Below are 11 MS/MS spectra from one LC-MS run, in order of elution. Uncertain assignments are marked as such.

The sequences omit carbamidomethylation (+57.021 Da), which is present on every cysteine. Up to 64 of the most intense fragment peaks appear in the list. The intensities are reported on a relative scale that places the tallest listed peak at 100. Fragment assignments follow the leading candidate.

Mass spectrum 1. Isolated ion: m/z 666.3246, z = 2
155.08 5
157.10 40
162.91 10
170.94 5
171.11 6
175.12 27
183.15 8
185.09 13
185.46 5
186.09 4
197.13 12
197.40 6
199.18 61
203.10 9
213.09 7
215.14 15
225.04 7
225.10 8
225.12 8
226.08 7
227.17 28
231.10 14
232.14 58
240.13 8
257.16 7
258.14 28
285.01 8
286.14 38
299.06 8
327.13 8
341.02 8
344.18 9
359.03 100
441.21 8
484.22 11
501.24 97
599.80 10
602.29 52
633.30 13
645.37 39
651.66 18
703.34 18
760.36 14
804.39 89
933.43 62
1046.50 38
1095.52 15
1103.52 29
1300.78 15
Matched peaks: 155.08 int. PG | 157.10 b2 | 175.12 y1 | 185.09 int. TT-H2O | 203.10 int. TT | 213.09 int. ET-H2O | 231.10 int. ET | 232.14 y2 | 258.14 a3 | 286.14 b3 | 327.13 int. PGDG | 344.18 int. IET | 501.24 y5 | 602.29 y6 | 703.34 y7 | 804.39 y8 | 933.43 y9
Rank 1: GVEIETTTPGDGR, confident
Modified residues: none | Calculated monoisotopic mass: 1330.6365 Da | Error: -1.4 ppm

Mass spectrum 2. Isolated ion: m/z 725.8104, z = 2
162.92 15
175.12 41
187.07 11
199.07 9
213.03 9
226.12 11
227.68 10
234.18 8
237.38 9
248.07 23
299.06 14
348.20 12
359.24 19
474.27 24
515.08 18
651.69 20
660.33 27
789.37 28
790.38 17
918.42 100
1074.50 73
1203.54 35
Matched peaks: 175.12 y1 | 187.07 int. EG | 248.07 b2 | 359.24 y3 | 474.27 y4 | 660.33 y6 | 789.37 y7 | 918.42 y8 | 1074.50 y10 | 1203.54 y11
Rank 1: SCEGVEEADDLAR, confident
Modified residues: only the fixed ones | Calculated monoisotopic mass: 1449.6042 Da | Error: +1.4 ppm

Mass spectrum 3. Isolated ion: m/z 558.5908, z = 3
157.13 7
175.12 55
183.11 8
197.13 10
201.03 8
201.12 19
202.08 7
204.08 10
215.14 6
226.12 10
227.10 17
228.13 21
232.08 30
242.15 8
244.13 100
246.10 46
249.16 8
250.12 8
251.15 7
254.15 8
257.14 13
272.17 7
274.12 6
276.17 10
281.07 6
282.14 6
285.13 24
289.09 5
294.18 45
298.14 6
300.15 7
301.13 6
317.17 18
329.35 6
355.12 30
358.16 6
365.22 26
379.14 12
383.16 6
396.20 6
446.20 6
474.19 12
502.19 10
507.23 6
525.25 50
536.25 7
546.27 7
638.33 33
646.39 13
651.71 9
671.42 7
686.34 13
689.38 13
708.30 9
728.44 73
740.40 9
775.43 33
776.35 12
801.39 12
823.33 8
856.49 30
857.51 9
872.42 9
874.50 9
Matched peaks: 183.11 y3 2+ | 276.17 y2-H2O | 294.18 y2 | 355.12 b3 | 365.22 y3 | 379.14 int. CAF | 474.19 a4 | 502.19 b4 | 525.25 y4 | 638.33 y5 | 801.39 y6
Rank 1: GCHFKENYICAFK, confident
Modified residues: only the fixed ones | Calculated monoisotopic mass: 1672.7490 Da | Error: +0.9 ppm

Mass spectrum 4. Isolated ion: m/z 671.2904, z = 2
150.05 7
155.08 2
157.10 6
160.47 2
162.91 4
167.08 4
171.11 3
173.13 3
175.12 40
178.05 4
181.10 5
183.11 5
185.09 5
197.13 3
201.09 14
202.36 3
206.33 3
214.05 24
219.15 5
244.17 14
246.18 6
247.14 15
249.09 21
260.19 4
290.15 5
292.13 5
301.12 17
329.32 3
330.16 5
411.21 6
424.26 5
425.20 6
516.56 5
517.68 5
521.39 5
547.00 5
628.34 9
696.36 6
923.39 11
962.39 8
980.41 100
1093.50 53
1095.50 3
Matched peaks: 171.11 int. LG | 175.12 y1 | 185.09 b2-CH4SO | 249.09 b2 | 290.15 y2 | 923.39 b9 | 962.39 y9-H2O | 980.41 y9 | 1093.50 y10
Rank 1: TM(ox)LGSCSGLEDR, probable
Modified residues: oxidation on M2 | Calculated monoisotopic mass: 1340.5701 Da | Error: -2.8 ppm

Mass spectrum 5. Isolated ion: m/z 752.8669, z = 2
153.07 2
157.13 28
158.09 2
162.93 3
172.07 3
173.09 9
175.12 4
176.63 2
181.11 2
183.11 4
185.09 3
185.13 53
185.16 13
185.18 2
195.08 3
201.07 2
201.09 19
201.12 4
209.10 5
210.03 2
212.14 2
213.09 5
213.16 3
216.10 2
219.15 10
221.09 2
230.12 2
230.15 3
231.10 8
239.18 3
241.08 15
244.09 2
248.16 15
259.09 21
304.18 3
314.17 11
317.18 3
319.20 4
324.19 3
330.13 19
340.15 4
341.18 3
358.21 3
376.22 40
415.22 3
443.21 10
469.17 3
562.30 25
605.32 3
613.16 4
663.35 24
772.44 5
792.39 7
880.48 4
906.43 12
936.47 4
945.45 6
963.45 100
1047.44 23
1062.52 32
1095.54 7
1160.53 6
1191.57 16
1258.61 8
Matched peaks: 157.13 a2 | 172.07 int. GN | 173.09 int. AT | 185.13 b2 | 201.09 int. AE | 213.09 int. ET-H2O | 216.10 int. NE-CO | 230.15 y2-H2O | 231.10 int. ET | 241.08 int. EE-H2O | 244.09 int. NE | 248.16 y2 | 259.09 int. EE | 314.17 b3 | 319.20 y3 | 330.13 int. AEE | 358.21 y4-H2O | 376.22 y4 | 415.22 a4 | 443.21 b4 | 562.30 y5 | 663.35 y6 | 792.39 y7 | 906.43 y8 | 945.45 y9-H2O | 963.45 y9 | 1062.52 y10 | 1191.57 y11
Rank 1: LAEEVGNETWGATK, confident
Modified residues: none | Calculated monoisotopic mass: 1503.7205 Da | Error: -0.9 ppm

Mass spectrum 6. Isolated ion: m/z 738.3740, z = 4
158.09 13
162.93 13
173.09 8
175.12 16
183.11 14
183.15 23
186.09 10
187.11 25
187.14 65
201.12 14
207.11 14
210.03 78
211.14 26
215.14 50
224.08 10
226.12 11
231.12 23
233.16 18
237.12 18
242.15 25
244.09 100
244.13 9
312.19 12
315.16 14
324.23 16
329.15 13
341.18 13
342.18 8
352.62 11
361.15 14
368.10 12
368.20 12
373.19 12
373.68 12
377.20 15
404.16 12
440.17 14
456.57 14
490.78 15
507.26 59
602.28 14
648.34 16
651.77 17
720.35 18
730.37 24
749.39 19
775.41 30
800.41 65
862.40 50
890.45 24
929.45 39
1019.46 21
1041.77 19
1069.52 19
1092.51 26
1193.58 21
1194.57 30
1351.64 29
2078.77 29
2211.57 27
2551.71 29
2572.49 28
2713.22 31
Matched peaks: 244.09 b3 | 312.19 int. ITP | 324.23 int. PLL | 329.15 int. DVN | 341.18 int. PDK | 361.15 int. VTC | 440.17 b5-NH3 | 507.26 y4 | 648.34 int. PDKHGI | 800.41 y7 | 929.45 y8 | 1092.51 y9 | 1193.58 y10 | 1194.57 y10 isotope | 1351.64 y12
Rank 1: GADVNAPDKHGITPLLSATYEGHVTCVK, probable
Modified residues: only the fixed ones | Calculated monoisotopic mass: 2949.4655 Da | Error: +0.5 ppm

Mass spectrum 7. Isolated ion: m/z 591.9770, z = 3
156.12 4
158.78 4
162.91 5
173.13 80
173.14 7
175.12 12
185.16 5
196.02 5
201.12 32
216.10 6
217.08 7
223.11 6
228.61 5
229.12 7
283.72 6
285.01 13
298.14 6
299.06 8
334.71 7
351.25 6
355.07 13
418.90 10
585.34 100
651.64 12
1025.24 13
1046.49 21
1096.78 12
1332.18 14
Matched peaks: 173.13 a2 | 175.12 y1 | 201.12 b2 | 216.10 int. SQ | 217.08 int. TD | 229.12 int. DL | 585.34 y5 | 1046.49 y9
Rank 1: SIVTDLVSQMDPQGKR, probable
Modified residues: none | Calculated monoisotopic mass: 1772.9091 Da | Error: +0.0 ppm

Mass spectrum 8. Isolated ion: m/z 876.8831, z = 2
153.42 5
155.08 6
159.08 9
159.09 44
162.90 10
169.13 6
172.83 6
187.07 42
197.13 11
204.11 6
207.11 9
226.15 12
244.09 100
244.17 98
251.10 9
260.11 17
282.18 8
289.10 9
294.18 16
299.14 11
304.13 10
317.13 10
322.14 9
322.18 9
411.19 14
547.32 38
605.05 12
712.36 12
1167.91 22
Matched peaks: 159.08 a2 | 187.07 b2 | 226.15 y2-H2O | 244.09 b3 | 244.17 y2 | 251.10 int. YS | 260.11 int. MQ | 317.13 int. GMQ
Rank 1: DAGMQLMAYSYYDPK, possible

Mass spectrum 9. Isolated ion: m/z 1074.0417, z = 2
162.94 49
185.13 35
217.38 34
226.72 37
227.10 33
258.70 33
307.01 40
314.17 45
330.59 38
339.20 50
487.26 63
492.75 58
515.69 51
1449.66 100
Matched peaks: 185.13 b2 | 314.17 b3 | 1449.66 y11
Rank 1: LAEITAVWEEMKDTLQNR, possible

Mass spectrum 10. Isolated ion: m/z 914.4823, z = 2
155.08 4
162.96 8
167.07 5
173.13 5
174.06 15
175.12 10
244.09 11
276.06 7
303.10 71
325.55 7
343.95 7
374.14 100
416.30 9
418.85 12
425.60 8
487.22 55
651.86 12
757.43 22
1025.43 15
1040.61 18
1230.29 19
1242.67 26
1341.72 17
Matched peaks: 174.06 b1 | 175.12 y1 | 303.10 b2 | 374.14 b3 | 416.30 y3 | 757.43 y6 | 1040.61 y9
Rank 1: (ac)-MEAVVSELVAPEDLKR, probable
Modified residues: acetylation on the N-terminus | Calculated monoisotopic mass: 1826.9448 Da | Error: +2.9 ppm

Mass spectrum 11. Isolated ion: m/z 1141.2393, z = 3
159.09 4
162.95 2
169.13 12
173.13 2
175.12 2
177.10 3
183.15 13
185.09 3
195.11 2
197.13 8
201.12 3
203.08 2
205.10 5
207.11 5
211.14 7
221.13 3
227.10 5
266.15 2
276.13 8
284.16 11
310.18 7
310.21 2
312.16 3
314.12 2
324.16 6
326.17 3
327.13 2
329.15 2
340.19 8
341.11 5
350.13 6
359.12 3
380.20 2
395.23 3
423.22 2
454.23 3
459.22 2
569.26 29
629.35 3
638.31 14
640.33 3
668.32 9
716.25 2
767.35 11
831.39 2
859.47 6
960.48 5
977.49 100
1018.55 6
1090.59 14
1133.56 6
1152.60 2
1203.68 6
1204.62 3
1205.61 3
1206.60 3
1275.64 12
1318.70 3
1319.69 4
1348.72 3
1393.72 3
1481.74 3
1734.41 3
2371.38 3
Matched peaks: 169.13 int. PV-CO | 177.10 a2 | 183.15 int. LP-CO | 185.09 int. SP | 197.13 int. PV | 203.08 int. AM | 205.10 b2 | 211.14 int. LP | 266.15 int. PVS-H2O | 276.13 int. FQ | 284.16 int. PVS | 310.18 y2 | 310.21 int. PVL | 312.16 int. DPV | 329.15 int. NDV | 340.19 int. PIE | 341.11 int. END-H2O | 350.13 int. AYD | 359.12 int. END | 380.20 int. LHE | 454.23 int. PIEN | 569.26 int. PIEND | 638.31 y5 | 668.32 int. PIENDV | 767.35 y6 | 960.48 y8-NH3 | 977.49 y8 | 1090.59 y9 | 1203.68 y10 | 1318.70 y11 | 1319.69 b24-NH3 2+ | 1481.74 y12
Rank 1: GFDPVSPVLHELTFQAMAYDLLPIENDVYK, probable
Modified residues: none | Calculated monoisotopic mass: 3420.6952 Da | Error: +0.3 ppm

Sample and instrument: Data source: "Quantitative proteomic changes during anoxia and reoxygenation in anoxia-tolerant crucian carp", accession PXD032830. Sample conditions: organism: Carassius carassius. Peptides were generated by digestion with trypsin. The peptides were measured on Q Exactive.